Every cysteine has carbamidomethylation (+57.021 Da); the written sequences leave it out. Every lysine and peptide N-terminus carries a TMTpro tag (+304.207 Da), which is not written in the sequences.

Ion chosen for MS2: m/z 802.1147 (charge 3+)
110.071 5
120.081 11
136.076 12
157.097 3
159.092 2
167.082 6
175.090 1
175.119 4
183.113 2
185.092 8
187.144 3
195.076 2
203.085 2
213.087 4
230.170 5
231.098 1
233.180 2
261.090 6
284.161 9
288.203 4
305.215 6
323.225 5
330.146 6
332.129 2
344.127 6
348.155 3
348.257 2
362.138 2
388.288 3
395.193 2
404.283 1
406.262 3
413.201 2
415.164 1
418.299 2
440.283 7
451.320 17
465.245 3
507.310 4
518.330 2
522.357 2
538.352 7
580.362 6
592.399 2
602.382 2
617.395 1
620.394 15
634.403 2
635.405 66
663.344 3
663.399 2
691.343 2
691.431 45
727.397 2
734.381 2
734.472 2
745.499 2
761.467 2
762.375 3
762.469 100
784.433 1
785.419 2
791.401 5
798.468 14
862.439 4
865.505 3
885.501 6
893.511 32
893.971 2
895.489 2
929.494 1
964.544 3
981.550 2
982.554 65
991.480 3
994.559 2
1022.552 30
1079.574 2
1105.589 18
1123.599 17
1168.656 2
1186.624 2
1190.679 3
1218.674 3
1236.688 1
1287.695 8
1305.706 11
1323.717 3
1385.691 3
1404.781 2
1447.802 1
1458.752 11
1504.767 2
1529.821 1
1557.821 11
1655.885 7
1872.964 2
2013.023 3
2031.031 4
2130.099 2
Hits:
1. TTIAAMETISVPSYPSK (0.99)
Elemental formula: C95[13C]14H180N20[15N]4O33S
Monoisotopic mass: 2403.3216 Da
Precursor mass error: +0.3 ppm
Bonds covered: 16 of 16
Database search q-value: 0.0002
Species: Rattus norvegicus
Precursor neutral mass: 2403.322 Da
Order taken from the database: none
Interpreted peaks: y1 (451.320); y2 (538.352); y3 (635.405); y4 (798.468); y5 (885.501); y6 (982.554); y8 (1168.656); b1 (406.262); b2 (507.310); b3 (620.394); b4 (691.431); b5 (762.469); b6 (893.511); b7 (1022.552); b8 (1123.599); b9 (1236.688); b10 (1323.717); y3-18 (617.395); y6-18 (964.544); b3-18 (602.382); b8-18 (1105.589); b9-18 (1218.674); b10-18 (1305.706); b11-18 (1404.781); a3 (592.399); a5 (734.472); a7 (994.559); internal PS-28 (157.097); internal PS-18 (167.082); internal AM-28 (175.090); internal PS (185.092); internal AM (203.085); internal ET-18 (213.087); internal ET (231.098); internal ME (261.090); internal SVP (284.161); internal PSY-18 (330.146); internal AME (332.129); internal MET-18 (344.127); internal PSY (348.155); internal MET (362.138); Y immonium (136.076); intact tag (305.215)

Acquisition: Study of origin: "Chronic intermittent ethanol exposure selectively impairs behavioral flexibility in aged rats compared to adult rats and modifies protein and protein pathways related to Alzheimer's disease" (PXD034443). Sample source (organism): Rattus norvegicus. Proteins were digested with trypsin. The experiment used Q Exactive HF as its mass spectrometer.